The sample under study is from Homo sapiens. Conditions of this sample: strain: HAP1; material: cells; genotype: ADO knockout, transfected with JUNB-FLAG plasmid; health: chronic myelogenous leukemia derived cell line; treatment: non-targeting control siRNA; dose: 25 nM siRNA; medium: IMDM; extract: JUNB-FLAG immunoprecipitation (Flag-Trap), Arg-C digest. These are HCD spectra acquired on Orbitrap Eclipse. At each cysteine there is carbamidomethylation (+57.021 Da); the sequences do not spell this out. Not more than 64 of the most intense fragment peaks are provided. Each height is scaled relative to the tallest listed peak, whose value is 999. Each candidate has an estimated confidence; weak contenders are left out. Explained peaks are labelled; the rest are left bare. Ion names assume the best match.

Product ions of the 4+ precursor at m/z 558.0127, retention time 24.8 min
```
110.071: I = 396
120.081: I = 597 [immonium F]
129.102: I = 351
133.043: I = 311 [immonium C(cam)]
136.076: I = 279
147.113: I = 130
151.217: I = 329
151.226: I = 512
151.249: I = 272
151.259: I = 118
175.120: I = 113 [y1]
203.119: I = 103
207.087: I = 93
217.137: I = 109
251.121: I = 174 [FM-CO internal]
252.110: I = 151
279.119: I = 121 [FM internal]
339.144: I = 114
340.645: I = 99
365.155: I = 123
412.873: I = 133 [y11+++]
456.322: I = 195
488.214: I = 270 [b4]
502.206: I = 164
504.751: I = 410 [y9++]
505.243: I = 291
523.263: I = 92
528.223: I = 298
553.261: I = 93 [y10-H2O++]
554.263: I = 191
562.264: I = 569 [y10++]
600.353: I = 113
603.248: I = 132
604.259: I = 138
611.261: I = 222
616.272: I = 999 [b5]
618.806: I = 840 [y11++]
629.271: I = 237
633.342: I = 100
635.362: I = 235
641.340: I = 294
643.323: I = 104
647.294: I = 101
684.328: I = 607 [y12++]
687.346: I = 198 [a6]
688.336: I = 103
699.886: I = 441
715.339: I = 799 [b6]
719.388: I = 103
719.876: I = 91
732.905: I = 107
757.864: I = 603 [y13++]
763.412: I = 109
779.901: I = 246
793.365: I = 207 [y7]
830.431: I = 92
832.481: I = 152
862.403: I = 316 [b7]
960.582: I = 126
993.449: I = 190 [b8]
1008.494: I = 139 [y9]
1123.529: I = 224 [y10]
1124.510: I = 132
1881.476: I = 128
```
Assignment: RSEDQVFMIDSKCESGKGR
Reliability: 99%
Modifications: only the fixed ones
Molecular formula: C90H149N29O33S2
Matched intensity: 50%
Bond coverage: 9 of 18
From protein: Semaphorin-3C (SEMA3C, Q99985)
Order not shown by the fragments: R1-D4, S11-K12, C13-G18